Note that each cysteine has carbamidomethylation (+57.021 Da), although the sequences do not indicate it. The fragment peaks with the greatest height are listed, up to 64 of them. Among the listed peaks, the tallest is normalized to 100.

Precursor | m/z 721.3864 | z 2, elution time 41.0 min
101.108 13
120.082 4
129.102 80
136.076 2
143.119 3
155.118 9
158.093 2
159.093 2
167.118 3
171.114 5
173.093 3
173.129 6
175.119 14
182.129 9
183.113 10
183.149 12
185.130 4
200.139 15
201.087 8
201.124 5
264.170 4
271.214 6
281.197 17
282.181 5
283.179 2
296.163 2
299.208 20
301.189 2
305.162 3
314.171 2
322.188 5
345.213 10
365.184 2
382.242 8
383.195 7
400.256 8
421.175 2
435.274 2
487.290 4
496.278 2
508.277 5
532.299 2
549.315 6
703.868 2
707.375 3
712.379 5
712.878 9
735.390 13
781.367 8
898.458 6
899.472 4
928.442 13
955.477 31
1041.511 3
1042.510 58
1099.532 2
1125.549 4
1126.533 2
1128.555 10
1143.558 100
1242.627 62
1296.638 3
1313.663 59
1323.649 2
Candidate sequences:
#1 KAVTSGYWNLFR - very high, 99%
Theoretical neutral mass: 1440.7514 Da
Mass error: +4.8 ppm
Explained intensity: 71%
Bond coverage: 11 of 11
From protein: Pyruvate:ferredoxin oxidoreductase (nifJ, B0MBA7)
Protein positions: 1094-1105
Organism: Anaerostipes caccae
Peak labels:
101.108 13 a1+
120.082 4 Imm-F
129.102 80 unassigned
136.076 2 Imm-Y
143.119 3 internal-AV-CO
155.118 9 unassigned
158.093 2 y1-NH3+
159.093 2 Imm-W
167.118 3 unassigned
171.114 5 internal-AV
173.093 3 unassigned
173.129 6 internal-VT-CO
175.119 14 y1+
182.129 9 b2-H2O+
183.113 10 b2-NH3+
183.149 12 unassigned
185.130 4 unassigned
200.139 15 b2+
201.087 8 unassigned
201.124 5 internal-VT
264.170 4 unassigned
271.214 6 a3+
281.197 17 b3-H2O+
282.181 5 b3-NH3+
283.179 2 unassigned
296.163 2 unassigned
299.208 20 b3+
301.189 2 unassigned
305.162 3 y2-NH3+
314.171 2 unassigned
322.188 5 y2+
345.213 10 unassigned
365.184 2 unassigned
382.242 8 b4-H2O+
383.195 7 unassigned
400.256 8 b4+
421.175 2 unassigned
435.274 2 y3+
487.290 4 b5+
496.278 2 unassigned
508.277 5 unassigned
532.299 2 unassigned
549.315 6 y4+
703.868 2 unassigned
707.375 3 b7+
712.379 5 precursor-H2O++
712.878 9 unassigned
735.390 13 y5+
781.367 8 unassigned
898.458 6 y6+
899.472 4 unassigned
928.442 13 unassigned
955.477 31 y7+
1041.511 3 unassigned
1042.510 58 y8+
1099.532 2 unassigned
1125.549 4 y9-H2O+
1126.533 2 y9-NH3+
1128.555 10 unassigned
1143.558 100 y9+
1242.627 62 y10+
1296.638 3 y11-NH3+
1313.663 59 y11+
1323.649 2 unassigned

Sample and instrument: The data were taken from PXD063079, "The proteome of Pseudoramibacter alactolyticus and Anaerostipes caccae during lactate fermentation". Species in the dataset: Anaerostipes caccae and Pseudoramibacter alactolyticus. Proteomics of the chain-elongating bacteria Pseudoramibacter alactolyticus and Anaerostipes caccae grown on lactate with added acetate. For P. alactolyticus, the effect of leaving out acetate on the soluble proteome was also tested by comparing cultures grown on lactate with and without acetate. Recorded for this sample: material: cells; time: mid-exponential phase. Enzyme used for proteolysis: trypsin. How were the spectra acquired? On Q Exactive, using HCD.